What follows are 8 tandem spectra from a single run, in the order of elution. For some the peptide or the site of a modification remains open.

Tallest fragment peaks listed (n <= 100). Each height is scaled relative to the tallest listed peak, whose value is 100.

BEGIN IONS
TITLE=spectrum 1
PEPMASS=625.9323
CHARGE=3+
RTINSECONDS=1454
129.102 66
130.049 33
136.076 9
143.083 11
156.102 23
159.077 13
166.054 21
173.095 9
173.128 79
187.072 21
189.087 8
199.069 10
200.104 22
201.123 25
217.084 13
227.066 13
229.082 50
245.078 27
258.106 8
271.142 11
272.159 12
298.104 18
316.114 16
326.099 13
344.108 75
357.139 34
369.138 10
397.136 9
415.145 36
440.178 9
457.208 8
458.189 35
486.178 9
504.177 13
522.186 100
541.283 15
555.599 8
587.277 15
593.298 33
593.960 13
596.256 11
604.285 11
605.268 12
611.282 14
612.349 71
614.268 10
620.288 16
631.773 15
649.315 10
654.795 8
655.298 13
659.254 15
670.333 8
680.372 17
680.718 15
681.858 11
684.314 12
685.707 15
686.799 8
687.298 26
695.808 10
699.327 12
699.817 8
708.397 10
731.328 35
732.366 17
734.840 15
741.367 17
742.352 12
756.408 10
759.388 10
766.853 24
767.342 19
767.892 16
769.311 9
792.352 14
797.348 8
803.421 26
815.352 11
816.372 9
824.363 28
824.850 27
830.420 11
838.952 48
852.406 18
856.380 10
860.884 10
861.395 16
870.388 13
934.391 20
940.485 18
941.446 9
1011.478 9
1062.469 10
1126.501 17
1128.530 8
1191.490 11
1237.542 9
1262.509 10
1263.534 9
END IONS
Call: (ac)-GEDAAQAEKFQHPGSDM(ox) [confident]
Fragment ions:
- 166.054: y1
- 522.186: y5
- 659.254: y6
- 1062.469: y9
- 1191.490: y10
- 596.256: y10(2+)
- 631.773: y11(2+)
- 695.808: y12(2+)
- 731.328: y13(2+)
- 766.853: y14(2+)
- 824.363: y15(2+)
- 229.082: b2
- 344.108: b3
- 415.145: b4
- 486.178: b5
- 217.084: y2-CH4SO
- 504.177: y5-H2O
- 686.799: y12-H2O(2+)
- 687.298: y12-NH3(2+)
- 699.327: y13-CH4SO(2+)
- 734.840: y14-CH4SO(2+)
- 792.352: y15-CH4SO(2+)
- 815.352: y15-H2O(2+)
- 326.099: b3-H2O
- 397.136: b4-H2O
- 316.114: a3
- 458.189: a5
- 271.142: internal AAQ
- 357.139: internal PGSD

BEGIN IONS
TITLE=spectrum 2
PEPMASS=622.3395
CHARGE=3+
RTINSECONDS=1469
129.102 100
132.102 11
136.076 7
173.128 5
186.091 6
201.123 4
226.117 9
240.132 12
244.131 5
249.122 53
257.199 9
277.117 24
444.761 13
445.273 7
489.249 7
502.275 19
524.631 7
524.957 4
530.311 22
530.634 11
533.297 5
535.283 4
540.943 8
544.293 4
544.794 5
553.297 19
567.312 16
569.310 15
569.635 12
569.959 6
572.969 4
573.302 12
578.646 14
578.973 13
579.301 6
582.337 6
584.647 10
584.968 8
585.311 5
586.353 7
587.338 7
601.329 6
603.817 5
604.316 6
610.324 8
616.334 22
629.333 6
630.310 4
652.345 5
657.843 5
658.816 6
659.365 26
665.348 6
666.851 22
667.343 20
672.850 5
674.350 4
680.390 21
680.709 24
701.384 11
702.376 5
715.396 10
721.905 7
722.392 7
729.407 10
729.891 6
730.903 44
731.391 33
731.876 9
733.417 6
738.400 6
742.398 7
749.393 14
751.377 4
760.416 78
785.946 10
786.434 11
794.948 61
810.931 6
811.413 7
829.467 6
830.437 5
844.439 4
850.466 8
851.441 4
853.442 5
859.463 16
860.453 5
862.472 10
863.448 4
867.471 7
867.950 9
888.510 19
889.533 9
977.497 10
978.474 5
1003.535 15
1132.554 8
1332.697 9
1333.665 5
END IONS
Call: FEKKSLEDKTERELL [confident]
Fragment ions:
- 132.102: y1
- 659.365: y5
- 760.416: y6
- 888.510: y7
- 444.761: y7(2+)
- 1003.535: y8
- 502.275: y8(2+)
- 1332.697: y11
- 666.851: y11(2+)
- 730.903: y12(2+)
- 794.948: y13(2+)
- 859.463: y14(2+)
- 277.117: b2
- 733.417: b6
- 862.472: b7
- 977.497: b8
- 489.249: b8(2+)
- 553.297: b9(2+)
- 603.817: b10(2+)
- 810.931: b13(2+)
- 867.471: b14(2+)
- 742.398: y6-H2O
- 657.843: y11-H2O(2+)
- 721.905: y12-H2O(2+)
- 722.392: y12-NH3(2+)
- 785.946: y13-H2O(2+)
- 786.434: y13-NH3(2+)
- 850.466: y14-H2O(2+)
- 544.293: b9-H2O(2+)
- 544.794: b9-NH3(2+)
- 249.122: a2
- 616.334: prec-H2O(3+)
- 173.128: internal SL-CO
- 201.123: internal SL
- 244.131: internal DK
- 257.199: internal KK
- 604.316: b10(2+) M+1

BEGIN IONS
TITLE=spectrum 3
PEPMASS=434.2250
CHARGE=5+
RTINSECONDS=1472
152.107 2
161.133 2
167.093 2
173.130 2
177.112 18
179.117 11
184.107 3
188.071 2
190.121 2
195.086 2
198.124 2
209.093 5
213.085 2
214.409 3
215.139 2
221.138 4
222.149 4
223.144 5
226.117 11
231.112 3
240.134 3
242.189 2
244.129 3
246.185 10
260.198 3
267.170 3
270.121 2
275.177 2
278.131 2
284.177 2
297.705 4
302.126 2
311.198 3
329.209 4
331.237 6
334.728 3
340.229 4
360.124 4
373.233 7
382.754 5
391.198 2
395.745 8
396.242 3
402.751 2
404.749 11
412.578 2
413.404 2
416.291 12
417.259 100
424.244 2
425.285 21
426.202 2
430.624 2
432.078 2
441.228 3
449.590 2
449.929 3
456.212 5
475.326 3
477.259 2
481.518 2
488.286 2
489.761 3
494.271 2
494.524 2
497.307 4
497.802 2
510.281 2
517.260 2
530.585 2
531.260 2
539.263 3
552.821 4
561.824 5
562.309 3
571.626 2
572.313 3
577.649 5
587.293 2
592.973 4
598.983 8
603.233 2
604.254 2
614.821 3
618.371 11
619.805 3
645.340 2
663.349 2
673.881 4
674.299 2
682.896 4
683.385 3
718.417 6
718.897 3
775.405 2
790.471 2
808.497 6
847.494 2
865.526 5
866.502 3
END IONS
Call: (ac)-SDKPDM(ox)AEIEKFDKSKLK [probable]
Fragment ions:
- 260.198: y2
- 475.326: y4
- 865.526: y7
- 497.307: y8(2+)
- 561.824: y9(2+)
- 618.371: y10(2+)
- 412.578: y10(3+)
- 682.896: y11(2+)
- 718.417: y12(2+)
- 598.983: y15(3+)
- 242.189: y2-H2O
- 847.494: y7-H2O
- 552.821: y9-H2O(2+)
- 673.881: y11-H2O(2+)
- 430.624: prec-H2O(5+)

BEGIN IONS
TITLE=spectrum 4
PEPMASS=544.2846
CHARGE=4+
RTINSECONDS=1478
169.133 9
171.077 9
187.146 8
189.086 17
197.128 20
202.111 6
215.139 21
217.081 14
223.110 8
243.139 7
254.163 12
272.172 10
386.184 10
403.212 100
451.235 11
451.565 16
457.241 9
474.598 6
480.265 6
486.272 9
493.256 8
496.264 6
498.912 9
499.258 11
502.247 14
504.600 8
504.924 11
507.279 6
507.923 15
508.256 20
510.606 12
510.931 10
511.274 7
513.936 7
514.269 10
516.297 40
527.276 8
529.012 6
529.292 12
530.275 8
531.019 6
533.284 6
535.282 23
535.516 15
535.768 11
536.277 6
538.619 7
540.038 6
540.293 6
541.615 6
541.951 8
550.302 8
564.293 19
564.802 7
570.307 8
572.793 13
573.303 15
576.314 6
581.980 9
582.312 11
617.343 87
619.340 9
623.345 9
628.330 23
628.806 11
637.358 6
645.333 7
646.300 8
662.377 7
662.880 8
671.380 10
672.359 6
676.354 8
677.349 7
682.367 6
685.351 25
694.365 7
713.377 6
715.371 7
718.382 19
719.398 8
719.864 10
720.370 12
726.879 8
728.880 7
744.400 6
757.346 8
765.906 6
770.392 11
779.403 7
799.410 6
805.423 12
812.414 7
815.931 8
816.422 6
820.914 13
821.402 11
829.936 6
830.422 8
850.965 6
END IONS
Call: SESVRRPWEKNSTTLPRM [confident]
Fragment ions:
- 403.212: y3
- 202.111: y3(2+)
- 516.297: y4
- 617.343: y5
- 718.382: y6
- 805.423: y7
- 217.081: b2
- 715.371: b6
- 564.293: b9(2+)
- 628.330: b10(2+)
- 685.351: b11(2+)
- 457.241: b11(3+)
- 728.880: b12(2+)
- 779.403: b13(2+)
- 386.184: y3-NH3
- 451.235: y8-H2O(2+)
- 799.410: y13-H2O(2+)
- 676.354: b11-H2O(2+)
- 719.864: b12-H2O(2+)
- 770.392: b13-H2O(2+)
- 820.914: b14-H2O(2+)
- 821.402: b14-NH3(2+)
- 189.086: a2
- 187.146: internal TL-CO
- 197.128: internal TL-H2O
- 215.139: internal TL
- 254.163: internal RP
- 720.370: b12-H2O(2+) M+1

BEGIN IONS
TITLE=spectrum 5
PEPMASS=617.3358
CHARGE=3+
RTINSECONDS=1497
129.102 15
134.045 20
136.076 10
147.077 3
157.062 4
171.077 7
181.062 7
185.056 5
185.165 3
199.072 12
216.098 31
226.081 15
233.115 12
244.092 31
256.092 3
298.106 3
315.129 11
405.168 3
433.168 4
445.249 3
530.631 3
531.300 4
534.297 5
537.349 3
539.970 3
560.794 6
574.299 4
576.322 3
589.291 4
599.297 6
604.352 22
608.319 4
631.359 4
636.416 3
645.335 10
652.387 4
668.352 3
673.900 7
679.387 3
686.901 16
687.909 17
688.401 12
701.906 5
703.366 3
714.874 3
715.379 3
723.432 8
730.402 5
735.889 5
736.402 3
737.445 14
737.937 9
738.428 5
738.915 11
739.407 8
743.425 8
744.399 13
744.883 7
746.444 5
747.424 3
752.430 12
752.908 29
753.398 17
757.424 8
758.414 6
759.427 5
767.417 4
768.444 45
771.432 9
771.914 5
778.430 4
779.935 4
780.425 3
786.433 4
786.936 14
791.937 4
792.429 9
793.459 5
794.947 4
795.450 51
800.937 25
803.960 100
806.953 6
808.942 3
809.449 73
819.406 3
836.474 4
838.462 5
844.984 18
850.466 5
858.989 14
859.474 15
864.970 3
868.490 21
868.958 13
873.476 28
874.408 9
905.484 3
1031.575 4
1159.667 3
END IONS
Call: NEAYGRKYVPRAVLVD [confident]
Fragment ions:
- 134.045: y1
- 233.115: y2
- 1031.575: y9
- 1159.667: y10
- 686.901: y12(2+)
- 768.444: y13(2+)
- 803.960: y14(2+)
- 868.490: y15(2+)
- 244.092: b2
- 315.129: b3
- 819.406: b7
- 703.366: b12(2+)
- 752.908: b13(2+)
- 809.449: b14(2+)
- 858.989: b15(2+)
- 752.430: y7-NH3
- 759.427: y13-H2O(2+)
- 794.947: y14-H2O(2+)
- 795.450: y14-NH3(2+)
- 859.474: y15-H2O(2+)
- 226.081: b2-H2O
- 298.106: b3-NH3
- 744.399: b13-NH3(2+)
- 800.937: b14-NH3(2+)
- 850.466: b15-NH3(2+)
- 216.098: a2
- 537.349: internal PRAVL
- 636.416: internal PRAVLV
- 136.076: Y immonium

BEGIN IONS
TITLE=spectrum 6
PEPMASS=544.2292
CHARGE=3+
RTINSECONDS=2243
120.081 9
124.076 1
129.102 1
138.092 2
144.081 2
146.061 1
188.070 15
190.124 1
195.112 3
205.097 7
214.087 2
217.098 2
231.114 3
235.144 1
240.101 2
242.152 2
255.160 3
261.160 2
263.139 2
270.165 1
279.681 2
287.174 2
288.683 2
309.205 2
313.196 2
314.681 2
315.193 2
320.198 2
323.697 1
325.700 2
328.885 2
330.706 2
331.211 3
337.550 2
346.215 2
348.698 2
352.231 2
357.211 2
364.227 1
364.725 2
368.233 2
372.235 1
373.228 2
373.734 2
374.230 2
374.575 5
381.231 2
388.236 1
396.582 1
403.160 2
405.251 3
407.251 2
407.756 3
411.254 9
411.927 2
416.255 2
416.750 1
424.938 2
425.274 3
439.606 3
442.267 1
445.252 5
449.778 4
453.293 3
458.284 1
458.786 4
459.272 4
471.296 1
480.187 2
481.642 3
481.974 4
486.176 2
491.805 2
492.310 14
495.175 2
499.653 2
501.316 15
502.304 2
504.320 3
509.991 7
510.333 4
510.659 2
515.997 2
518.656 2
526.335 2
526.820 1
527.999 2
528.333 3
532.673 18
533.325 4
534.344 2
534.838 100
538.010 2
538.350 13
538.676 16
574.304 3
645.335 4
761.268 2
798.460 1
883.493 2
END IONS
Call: KKMADTSSTDEDSES [likely]
Fragment ions:
- 129.102: b2(2+)
- 388.236: b3
- 459.272: b4
- 574.304: b5

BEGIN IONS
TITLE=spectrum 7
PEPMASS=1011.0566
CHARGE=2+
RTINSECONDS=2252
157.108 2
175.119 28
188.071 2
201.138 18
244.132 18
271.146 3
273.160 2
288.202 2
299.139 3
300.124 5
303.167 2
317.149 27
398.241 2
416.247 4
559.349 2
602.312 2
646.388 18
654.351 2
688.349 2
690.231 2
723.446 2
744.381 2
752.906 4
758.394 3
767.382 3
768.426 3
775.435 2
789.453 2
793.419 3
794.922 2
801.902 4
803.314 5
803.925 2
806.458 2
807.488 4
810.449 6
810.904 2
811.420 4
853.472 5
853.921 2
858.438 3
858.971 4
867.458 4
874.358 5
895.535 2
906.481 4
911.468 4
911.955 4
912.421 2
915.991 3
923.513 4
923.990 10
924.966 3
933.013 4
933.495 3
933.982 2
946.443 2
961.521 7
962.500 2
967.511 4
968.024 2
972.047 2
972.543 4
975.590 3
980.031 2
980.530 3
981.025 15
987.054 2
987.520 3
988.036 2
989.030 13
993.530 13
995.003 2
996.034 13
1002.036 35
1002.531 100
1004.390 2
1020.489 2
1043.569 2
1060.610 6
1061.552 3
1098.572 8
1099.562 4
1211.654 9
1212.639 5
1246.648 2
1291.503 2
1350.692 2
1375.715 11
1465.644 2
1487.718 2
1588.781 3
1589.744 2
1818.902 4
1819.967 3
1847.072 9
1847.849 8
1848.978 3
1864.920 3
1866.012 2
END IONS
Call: SSKITHRIHWESASLLR [confident]
Fragment ions:
- 175.119: y1
- 288.202: y2
- 559.349: y5
- 646.388: y6
- 775.435: y7
- 961.521: y8
- 1098.572: y9
- 1211.654: y10
- 752.906: y12(2+)
- 1847.072: y15
- 303.167: b3
- 416.247: b4
- 654.351: b6
- 810.449: b7
- 1060.610: b9
- 1375.715: b11
- 810.904: b14(2+)
- 867.458: b15(2+)
- 923.990: b16(2+)
- 157.108: y1-H2O
- 758.394: y7-NH3
- 794.922: y13-NH3(2+)
- 398.241: b4-H2O
- 793.419: b7-NH3
- 1043.569: b9-NH3
- 801.902: b14-H2O(2+)
- 858.438: b15-H2O(2+)
- 1002.036: prec-H2O(2+)
- 1002.531: prec-NH3(2+)

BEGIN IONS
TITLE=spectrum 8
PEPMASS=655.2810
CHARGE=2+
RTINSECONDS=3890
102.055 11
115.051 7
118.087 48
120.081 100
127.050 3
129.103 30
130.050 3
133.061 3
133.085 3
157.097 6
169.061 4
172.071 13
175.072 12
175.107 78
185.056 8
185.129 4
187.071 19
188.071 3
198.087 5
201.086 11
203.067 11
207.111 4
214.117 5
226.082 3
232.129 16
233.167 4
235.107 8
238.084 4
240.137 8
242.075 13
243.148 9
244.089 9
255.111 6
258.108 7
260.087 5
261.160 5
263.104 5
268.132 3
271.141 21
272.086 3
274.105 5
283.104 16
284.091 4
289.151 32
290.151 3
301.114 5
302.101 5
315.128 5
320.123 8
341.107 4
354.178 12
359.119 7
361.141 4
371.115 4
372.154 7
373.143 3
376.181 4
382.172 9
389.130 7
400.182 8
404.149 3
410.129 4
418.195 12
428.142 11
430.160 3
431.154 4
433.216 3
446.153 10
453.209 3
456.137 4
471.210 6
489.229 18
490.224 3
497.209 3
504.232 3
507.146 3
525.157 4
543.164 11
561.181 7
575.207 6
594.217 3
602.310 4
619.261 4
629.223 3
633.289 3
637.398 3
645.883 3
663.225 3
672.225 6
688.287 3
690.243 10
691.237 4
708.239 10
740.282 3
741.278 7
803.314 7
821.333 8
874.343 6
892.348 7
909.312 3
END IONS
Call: DSGEGDFLAEGGGV [confident]
Fragment ions:
- 118.087: y1
- 175.107: y2
- 232.129: y3
- 289.151: y4
- 418.195: y5
- 489.229: y6
- 602.310: y7
- 203.067: b2
- 260.087: b3
- 389.130: b4
- 446.153: b5
- 561.181: b6
- 708.239: b7
- 821.333: b8
- 157.097: y2-H2O
- 214.117: y3-H2O
- 271.141: y4-H2O
- 400.182: y5-H2O
- 185.056: b2-H2O
- 242.075: b3-H2O
- 371.115: b4-H2O
- 428.142: b5-H2O
- 543.164: b6-H2O
- 690.243: b7-H2O
- 803.314: b8-H2O
- 874.343: b9-H2O
- 175.072: a2
- 115.051: internal GG
- 169.061: internal GE-H2O
- 172.071: internal GGG
- 185.129: internal LA
- 187.071: internal GE
- 201.086: internal AE
- 233.167: internal FL-CO
- 235.107: internal DF-CO
- 258.108: internal AEG
- 261.160: internal FL
- 263.104: internal DF
- 274.105: internal SGE
- 301.114: internal EGGG
- 302.101: internal EGD
- 315.128: internal AEGG
- 320.123: internal GDF
- 359.119: internal GEGD
- 102.055: E immonium
- 120.081: F immonium

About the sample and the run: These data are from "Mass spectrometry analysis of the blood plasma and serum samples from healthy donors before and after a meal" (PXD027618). Derived from Homo sapiens. Serum mixed with guanidine hydrochloride; peptides separated from proteins by 10 kDa ultrafiltration; desalted on C18 SPE; nano-LC-MS/MS on Q Exactive HF, label-free. Recorded for this sample: material: blood serum; clinical group: healthy; extract: endogenous peptides (below 10 kDa ultrafiltrate, C18 desalted). Enzyme: none (no digestion step). MS/MS acquired on Q Exactive HF.